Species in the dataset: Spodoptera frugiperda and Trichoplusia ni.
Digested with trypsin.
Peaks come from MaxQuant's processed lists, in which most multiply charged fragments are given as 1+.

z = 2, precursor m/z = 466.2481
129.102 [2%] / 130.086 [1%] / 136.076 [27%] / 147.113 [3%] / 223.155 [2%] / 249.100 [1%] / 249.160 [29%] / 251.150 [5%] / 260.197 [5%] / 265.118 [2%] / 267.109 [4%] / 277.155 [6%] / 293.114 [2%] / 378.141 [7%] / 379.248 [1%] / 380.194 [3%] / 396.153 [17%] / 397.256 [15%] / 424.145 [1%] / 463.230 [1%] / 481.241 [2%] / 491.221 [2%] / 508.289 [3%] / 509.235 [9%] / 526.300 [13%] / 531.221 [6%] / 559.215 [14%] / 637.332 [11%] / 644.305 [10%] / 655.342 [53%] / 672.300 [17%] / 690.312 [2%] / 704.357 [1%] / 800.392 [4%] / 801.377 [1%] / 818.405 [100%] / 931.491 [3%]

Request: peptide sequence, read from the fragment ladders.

Since the precursor at m/z 466.2481 has charge 2+, its neutral mass is 930.482 Da.

y fragments, read from the C-terminus, starting with one water and one proton (19.018):
y1 147.113: +128.095 = K
y2 260.197: +113.084 = L/I
y3 397.256: +137.059 = H
y4 526.300: +129.044 = E
y5 655.342: +129.042 = E
y6 818.405: +163.063 = Y
From the final y ion to the whole peptide (MH+): 113.08 = L/I

b ions read from the N-terminal end; the starting point is a proton (1.007):
b2 277.155: +276.148 = a gap, perhaps L/I + Y
b? 672.300: +395.145 = a gap of unknown composition
What is left from the last b ion to MH+ less water: 241.18 = a gap, perhaps K + L/I

So the match is IYEEHLK, and its mass works out to 930.481 Da. The ladders do not distinguish L from I.

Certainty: near certain, 99%
Interpreted peaks:
  129.102 y1-H2O
  130.086 y1-NH3
  136.076 Y immonium
  147.113 y1
  223.155 int. HL-CO
  249.100 int. EH-H2O
  249.160 a2
  251.150 int. HL
  260.197 y2
  265.118 int. YE-CO
  267.109 int. EH
  277.155 b2
  293.114 int. YE
  378.141 int. EEH-H2O
  379.248 y3-H2O
  380.194 int. EHL
  396.153 int. EEH
  397.256 y3
  508.289 y4-H2O
  509.235 int. EEHL
  526.300 y4
  559.215 int. YEEH
  637.332 y5-H2O
  644.305 a5
  655.342 y5
  672.300 b5
  800.392 y6-H2O
  801.377 y6-NH3
  818.405 y6
  931.491 precursor